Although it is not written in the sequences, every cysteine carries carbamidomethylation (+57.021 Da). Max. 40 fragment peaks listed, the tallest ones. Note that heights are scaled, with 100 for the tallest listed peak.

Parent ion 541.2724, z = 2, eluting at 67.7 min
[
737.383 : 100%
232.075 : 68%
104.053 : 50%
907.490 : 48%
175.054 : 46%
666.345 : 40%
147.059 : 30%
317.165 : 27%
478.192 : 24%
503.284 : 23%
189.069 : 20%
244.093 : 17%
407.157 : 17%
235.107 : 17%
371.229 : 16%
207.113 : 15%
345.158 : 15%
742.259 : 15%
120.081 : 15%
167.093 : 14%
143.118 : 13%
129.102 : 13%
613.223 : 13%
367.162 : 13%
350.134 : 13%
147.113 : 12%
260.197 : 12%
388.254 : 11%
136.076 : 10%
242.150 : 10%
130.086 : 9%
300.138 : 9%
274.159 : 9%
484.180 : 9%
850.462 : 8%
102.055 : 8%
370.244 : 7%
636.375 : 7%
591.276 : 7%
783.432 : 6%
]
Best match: [Carbamyl]-MGIAYDQIK [good]
PTMs: carbamylation on the N-terminus
Theoretical neutral mass: 1080.5274 Da
Precursor error: +2.6 ppm
Intensity explained: 81%
Bonds covered: 8 of 8
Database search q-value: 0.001
Protein match: (R)-2-hydroxy-4-methylpentanoate CoA-transferase (hadA, Q5U921)
Protein positions: 106-114
Species: Clostridioides difficile
Neutral mass: 1080.530 Da
Residues whose order the peaks leave open: none
Ion assignments: 737.383 [y(6)], 232.075 [b(2)], 104.053 [immonium M], 907.490 [y(8)], 175.054 [b(1)], 666.345 [y(5)], 147.059 [a(1)], 317.165 [a(3)], 478.192 [internal AYDQ], 503.284 [y(4)], 244.093 [internal DQ], 407.157 [internal YDQ], 235.107 [internal AY], 371.229 [y(3)-NH3], 207.113 [internal AY-CO], 345.158 [b(3)], 129.102 [y(1)-H2O], 350.134 [internal AYD], 147.113 [y(1)], 260.197 [y(2)], 388.254 [y(3)], 136.076 [immonium Y], 242.150 [internal QI], 130.086 [y(1)-NH3], 850.462 [y(7)], 370.244 [y(3)-H2O]

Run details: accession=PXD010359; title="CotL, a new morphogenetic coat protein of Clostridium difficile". The analysed material came from Clostridioides difficile 630. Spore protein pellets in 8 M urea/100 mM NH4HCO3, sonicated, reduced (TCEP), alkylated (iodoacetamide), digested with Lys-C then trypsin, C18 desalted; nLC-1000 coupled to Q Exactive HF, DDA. The sample: strain: 630; material: spores; extract: total spore proteins, urea 8 M. Digested with trypsin. Precursors were fragmented using HCD; instrument: Q Exactive HF.